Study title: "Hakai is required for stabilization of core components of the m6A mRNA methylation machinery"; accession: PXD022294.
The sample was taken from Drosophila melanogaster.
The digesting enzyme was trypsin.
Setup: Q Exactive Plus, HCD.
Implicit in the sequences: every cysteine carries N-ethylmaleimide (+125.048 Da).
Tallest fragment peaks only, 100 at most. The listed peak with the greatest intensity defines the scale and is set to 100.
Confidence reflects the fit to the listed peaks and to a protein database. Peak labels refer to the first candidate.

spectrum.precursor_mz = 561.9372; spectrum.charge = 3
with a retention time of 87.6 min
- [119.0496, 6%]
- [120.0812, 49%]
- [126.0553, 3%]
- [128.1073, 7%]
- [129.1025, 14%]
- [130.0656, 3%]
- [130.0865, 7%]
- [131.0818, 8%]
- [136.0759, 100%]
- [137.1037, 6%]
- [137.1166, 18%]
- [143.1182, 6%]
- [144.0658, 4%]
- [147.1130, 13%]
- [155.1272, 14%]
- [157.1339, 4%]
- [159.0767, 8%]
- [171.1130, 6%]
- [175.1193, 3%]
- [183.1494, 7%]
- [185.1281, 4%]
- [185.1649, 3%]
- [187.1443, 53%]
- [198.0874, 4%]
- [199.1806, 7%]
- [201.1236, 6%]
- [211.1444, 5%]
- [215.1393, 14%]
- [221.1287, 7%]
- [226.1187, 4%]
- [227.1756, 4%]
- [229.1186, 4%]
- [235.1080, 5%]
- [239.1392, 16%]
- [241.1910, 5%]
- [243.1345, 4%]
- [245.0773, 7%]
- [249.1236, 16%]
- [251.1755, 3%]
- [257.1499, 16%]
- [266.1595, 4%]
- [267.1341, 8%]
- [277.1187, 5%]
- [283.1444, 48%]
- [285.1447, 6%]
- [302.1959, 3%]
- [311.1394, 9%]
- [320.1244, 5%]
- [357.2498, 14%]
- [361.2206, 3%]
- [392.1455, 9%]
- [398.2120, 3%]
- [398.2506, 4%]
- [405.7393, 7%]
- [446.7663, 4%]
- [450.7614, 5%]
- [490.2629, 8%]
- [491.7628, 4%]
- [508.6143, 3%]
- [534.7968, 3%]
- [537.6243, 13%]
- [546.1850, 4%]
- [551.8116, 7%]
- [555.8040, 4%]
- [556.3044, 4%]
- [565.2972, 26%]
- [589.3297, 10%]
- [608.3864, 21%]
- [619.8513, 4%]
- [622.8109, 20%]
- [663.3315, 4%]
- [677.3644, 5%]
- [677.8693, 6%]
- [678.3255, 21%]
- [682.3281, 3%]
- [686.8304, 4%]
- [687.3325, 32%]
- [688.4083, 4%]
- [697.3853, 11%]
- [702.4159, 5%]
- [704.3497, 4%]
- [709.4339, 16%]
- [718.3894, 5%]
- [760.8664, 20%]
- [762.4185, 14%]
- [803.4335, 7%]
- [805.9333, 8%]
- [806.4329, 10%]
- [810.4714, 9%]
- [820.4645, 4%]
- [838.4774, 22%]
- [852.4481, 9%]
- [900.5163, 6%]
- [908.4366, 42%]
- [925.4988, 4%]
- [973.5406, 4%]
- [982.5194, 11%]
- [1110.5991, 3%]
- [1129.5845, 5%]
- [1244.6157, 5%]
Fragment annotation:
| m/z | ion |
|---|---|
| 155.1272 | y1 |
| 398.2120 | y3 |
| 697.3853 | y5 |
| 810.4714 | y6 |
| 405.7393 | y6^2 |
| 925.4988 | y7 |
| 982.5194 | y8 |
| 491.7628 | y8^2 |
| 1129.5845 | y9 |
| 565.2972 | y9^2 |
| 1244.6157 | y10 |
| 622.8109 | y10^2 |
| 687.3325 | y11^2 |
| 760.8664 | y12^2 |
| 311.1394 | b2 |
| 137.1166 | y1-18 |
| 266.1595 | y2-18 |
| 678.3255 | y11-18^2 |
| 283.1444 | a2 |
| 320.1244 | int. DFG |
| 392.1455 | int. FED |
| 120.0812 | Imm-F |
| 136.0759 | Imm-Y |
Top candidate: YFEDFGDIK(+8)YNEK(+8) (0.99)
Calculated monoisotopic mass: 1682.7799 Da | Cleavages seen: 10 of 12 | Protein: WD repeat-containing protein 55 homolog (CG14722, Q8T088) | Position in protein: 441-453